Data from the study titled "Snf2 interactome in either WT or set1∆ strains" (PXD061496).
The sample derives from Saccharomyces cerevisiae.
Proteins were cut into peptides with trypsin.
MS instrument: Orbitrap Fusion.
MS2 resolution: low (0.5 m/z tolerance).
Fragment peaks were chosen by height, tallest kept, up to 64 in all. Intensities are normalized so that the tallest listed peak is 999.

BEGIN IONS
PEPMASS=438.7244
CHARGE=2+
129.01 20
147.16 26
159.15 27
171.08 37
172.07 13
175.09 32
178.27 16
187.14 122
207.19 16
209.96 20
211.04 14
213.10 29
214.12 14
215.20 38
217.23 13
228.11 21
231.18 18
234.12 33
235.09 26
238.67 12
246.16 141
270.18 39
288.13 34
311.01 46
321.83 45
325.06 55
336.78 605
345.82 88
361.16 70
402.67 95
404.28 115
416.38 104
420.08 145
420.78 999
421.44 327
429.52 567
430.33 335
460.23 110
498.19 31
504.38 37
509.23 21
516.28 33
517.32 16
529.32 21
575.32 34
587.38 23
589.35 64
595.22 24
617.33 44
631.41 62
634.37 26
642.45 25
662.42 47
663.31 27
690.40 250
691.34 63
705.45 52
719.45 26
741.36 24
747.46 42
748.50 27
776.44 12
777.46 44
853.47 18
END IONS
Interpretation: VSTEVDAR
Confidence: 98%
Other candidates: none close
Modified residues: none; Precursor mass error: -0.7 ppm; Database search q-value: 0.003; Order not fixed by the main ion series: none
Annotation: y1+ 175.09, y2+ 246.16, y3+ 361.16, y4+ 460.23, y5+ 589.35, y6+ 690.40, y6++ 345.82, y7+ 777.46, b2+ 187.14, b3+ 288.13, b5+ 516.28, b6+ 631.41, y2-H2O+ 228.11, y6-H2O++ 336.78, b3-H2O+ 270.18, a2+ 159.15, parent-H2O++ 429.52, y6+ M+1 691.34